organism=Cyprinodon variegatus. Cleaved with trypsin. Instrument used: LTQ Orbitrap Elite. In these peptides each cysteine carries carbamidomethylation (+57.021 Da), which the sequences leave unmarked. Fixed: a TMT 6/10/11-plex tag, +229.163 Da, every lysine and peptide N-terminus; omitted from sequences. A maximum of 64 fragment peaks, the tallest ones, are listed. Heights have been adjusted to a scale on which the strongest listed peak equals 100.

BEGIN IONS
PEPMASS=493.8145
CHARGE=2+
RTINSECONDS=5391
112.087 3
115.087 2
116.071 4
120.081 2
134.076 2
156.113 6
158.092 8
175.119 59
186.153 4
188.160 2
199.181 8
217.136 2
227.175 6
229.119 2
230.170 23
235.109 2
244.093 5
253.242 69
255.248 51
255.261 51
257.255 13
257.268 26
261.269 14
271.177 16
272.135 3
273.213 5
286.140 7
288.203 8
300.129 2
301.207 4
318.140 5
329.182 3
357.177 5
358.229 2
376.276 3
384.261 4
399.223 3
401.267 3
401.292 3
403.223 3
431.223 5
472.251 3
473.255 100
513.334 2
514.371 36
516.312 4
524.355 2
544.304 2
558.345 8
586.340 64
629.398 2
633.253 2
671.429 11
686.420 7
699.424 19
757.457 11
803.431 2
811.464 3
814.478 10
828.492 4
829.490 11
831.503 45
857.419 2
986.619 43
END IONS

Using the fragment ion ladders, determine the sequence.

Neutral mass 985.614 Da (precursor m/z 493.8145, 2+).

The y series is read from the C-terminus and starts from water plus a proton (19.018):
y1 175.119: +156.101 = R
y2 288.203: +113.084 = L/I
y3 401.292: +113.089 = L/I
y4 514.371: +113.079 = L/I
y5 629.398: +115.027 = D
y6 686.420: +57.022 = G
Beyond the last y ion, up to the whole peptide (MH+): 300.20 = A with the terminal +229.16

b ladder (N-terminus first), start = proton (1.007):
b1 301.207: +300.200 = A with the terminal +229.16
b2 358.229: +57.022 = G
b3 473.255: +115.026 = D
b4 586.340: +113.085 = L/I
b5 699.424: +113.084 = L/I
From: last b ion; to: whole peptide (MH+ - H2O); difference: 269.19 = a gap (could be L/I + R, in either order)

Sequence matched: AGDLIIR (theoretical mass 985.612 Da). Caveat: nothing in these steps tells L from I.

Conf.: 0.99
Assigned peaks:
| m/z | ion |
|---|---|
| 112.087 | imm(R-NH3) |
| 158.092 | y1-NH3 |
| 175.119 | y1 |
| 199.181 | int LI-CO |
| 227.175 | int LI |
| 229.119 | int DL |
| 230.170 | tag ion |
| 271.177 | y2-NH3 |
| 273.213 | a1 |
| 286.140 | int GDL |
| 288.203 | y2 |
| 301.207 | b1 |
| 358.229 | b2 |
| 384.261 | y3-NH3 |
| 399.223 | int GDLI |
| 401.292 | y3 |
| 473.255 | b3 |
| 514.371 | y4 |
| 558.345 | a4 |
| 586.340 | b4 |
| 629.398 | y5 |
| 671.429 | a5 |
| 686.420 | y6 |
| 699.424 | b5 |
| 986.619 | prec |